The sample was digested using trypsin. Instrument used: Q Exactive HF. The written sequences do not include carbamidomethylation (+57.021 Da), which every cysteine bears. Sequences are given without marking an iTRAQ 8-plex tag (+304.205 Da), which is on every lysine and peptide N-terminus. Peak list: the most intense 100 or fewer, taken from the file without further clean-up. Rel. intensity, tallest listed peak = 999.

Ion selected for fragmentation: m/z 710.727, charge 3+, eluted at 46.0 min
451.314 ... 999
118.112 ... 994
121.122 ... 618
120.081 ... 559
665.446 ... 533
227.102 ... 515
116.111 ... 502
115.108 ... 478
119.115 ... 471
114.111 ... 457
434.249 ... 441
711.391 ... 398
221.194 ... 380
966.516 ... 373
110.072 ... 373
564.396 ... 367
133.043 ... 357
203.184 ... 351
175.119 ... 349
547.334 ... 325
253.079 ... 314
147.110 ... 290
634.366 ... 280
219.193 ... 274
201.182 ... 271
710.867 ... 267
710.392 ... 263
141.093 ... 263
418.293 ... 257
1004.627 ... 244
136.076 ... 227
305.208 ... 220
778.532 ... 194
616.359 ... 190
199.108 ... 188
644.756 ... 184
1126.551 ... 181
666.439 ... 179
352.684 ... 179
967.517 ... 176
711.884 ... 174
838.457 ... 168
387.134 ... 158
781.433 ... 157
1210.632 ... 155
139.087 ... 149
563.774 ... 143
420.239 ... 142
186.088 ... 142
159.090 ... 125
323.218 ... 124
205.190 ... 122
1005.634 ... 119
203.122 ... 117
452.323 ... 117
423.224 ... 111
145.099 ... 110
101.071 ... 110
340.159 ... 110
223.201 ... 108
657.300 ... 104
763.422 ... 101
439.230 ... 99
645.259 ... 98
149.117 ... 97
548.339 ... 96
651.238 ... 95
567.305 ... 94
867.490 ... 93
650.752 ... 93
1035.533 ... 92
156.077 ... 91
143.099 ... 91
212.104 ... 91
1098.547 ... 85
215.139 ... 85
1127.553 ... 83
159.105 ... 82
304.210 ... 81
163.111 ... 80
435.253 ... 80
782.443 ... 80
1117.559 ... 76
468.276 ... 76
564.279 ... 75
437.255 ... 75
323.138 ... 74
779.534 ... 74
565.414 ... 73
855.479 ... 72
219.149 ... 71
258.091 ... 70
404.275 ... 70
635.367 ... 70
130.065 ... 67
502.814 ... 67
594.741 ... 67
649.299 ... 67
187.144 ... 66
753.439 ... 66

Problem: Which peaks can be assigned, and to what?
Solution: 451.314 y1+ +K, 564.396 y2+ +L, 665.446 y3+ +T, 778.532 y4+ +I, 1004.627 y6+ +PE, 502.814 y6++, 434.249 b1+ +E, 547.334 b2+ +I, 634.366 b3+ +S, 781.433 b4+ +F, 838.457 b5+ +G, 966.516 b6+ +Q, 1126.551 b7+ +C, 616.359 b3-H2O+, 763.422 b4-H2O+, 753.439 a4+, 1098.547 a7+, 101.071 immonium Q, 133.043 immonium C(cam), 305.208 cleaved tag, 114.111 tag reporter, 115.108 tag reporter, 116.111 tag reporter, 118.112 tag reporter, 119.115 tag reporter, 121.122 tag reporter, 435.253 b1+ M+1, 548.339 b2+ M+1, 635.367 b3+ M+1, 779.534 y4+ M+1, 782.443 b4+ M+1, 967.517 b6+ M+1, 1005.634 y6+ M+1, 1127.553 b7+ M+1

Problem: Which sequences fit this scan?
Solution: EISFGQCPEITLK, firm, 99%

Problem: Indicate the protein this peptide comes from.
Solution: Lipocalin/cytosolic fatty-acid binding domain-containing protein (C7M84_008704, A0A3R7QN91), residues 25 to 37.